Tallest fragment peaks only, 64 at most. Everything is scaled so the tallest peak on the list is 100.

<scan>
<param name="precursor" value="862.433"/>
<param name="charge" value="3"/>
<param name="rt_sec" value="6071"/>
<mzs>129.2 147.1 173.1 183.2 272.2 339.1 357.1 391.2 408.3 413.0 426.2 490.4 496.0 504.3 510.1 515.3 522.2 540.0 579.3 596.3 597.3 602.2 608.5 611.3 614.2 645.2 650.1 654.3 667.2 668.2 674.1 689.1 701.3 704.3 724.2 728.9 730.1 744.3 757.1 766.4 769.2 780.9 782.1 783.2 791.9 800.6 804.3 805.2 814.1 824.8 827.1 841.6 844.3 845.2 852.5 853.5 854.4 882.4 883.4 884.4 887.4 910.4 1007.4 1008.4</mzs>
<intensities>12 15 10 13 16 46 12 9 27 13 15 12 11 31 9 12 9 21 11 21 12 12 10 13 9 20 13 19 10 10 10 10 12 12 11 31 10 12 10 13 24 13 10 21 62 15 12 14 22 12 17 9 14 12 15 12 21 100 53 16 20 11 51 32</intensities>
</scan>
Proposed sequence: THSGLTDGIPLQSISAPGSGIW(kyn)SDGK
Confidence: 80%
Observed mass: 2584.277 Da
Fragment ions: y1 (147.1) | y5 (596.3) | y7 (766.4) | y9 (910.4) | y10 (1007.4) | y10^2 (504.3) | y17^2 (852.5) | b5 (496.0) | b8 (769.2) | b9 (882.4) | b10^2 (490.4) | b13^2 (654.3) | b6-18 or y5-17 (579.3) | b9 13C (883.4) | y10 13C (1008.4)

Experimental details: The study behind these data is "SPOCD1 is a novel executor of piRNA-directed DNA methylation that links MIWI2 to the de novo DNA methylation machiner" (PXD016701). The sample derives from Mus musculus. Experimental condition: material: foetal testis; time: embryonic day 16.5; genotype: wild type; treatment: benzonase; extract: anti-HA immunoprecipitation. Proteins were subjected to digestion with trypsin. Instrument: Orbitrap Fusion Lumos (fragmentation by HCD). Fragment masses are of low resolution, good to about 0.5 m/z.